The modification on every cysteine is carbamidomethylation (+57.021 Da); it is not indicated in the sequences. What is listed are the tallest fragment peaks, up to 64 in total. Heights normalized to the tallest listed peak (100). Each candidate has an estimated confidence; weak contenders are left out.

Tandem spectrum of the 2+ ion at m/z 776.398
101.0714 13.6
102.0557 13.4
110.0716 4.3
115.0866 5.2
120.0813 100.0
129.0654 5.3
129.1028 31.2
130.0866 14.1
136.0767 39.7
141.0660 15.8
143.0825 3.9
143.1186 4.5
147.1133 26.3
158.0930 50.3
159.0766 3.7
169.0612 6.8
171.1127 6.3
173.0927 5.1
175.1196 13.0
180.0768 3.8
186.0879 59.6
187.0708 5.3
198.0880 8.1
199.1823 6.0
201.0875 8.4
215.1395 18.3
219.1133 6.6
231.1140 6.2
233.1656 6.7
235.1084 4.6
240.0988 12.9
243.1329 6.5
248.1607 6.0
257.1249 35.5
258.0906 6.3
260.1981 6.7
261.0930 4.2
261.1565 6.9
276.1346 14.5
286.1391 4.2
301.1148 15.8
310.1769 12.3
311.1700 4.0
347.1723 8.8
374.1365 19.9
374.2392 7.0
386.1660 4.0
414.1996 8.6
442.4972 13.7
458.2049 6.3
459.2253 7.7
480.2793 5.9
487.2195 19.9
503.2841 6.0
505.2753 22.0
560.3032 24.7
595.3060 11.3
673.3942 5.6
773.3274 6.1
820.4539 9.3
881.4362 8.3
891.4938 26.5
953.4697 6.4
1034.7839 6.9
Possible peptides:
1. NAAEFQAFIGENIK (confidence 99%)
PTMs: none
Elemental formula: C70H106N18O22
Intensity explained: 63%
Cleavages seen: 11 of 13
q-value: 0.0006
Protein: Ribosome maturation factor RimP (rimP, A0AA87THJ1)
Precursor neutral mass: 1550.781 Da
Peaks accounted for: y1+ at 147.1133 | y2+ at 260.1981 | y3+ at 374.2392 | y4+ at 503.2841 | y5+ at 560.3032 | y6+ at 673.3942 | y7+ at 820.4539 | y8+ at 891.4938 | b2+ at 186.0879 | b3+ at 257.1249 | b4+ at 386.1660 | y1-H2O+ at 129.1028 | y1-NH3+ at 130.0866 | b2-NH3+ at 169.0612 | b3-NH3+ at 240.0988 | a2+ at 158.0930 | internal AA-CO at 115.0866 | internal AA at 143.0825 | internal IG-CO at 143.1186 | internal GE-CO at 159.0766 | internal IG at 171.1127 | internal AE-CO at 173.0927 | internal GE at 187.0708 | internal AE at 201.0875 | internal AF at 219.1133 | internal FQ at 276.1346 | internal GEN at 301.1148 | internal FQA at 347.1723 | internal IGEN at 414.1996 | imm(Q) at 101.0714 | imm(E) at 102.0557 | imm(F) at 120.0813

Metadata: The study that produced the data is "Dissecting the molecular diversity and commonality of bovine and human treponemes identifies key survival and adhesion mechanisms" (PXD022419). Sample conditions: organism: Treponema sp. T19; material: cell pellet. The digesting enzyme was trypsin. Instrument for these spectra: Q Exactive.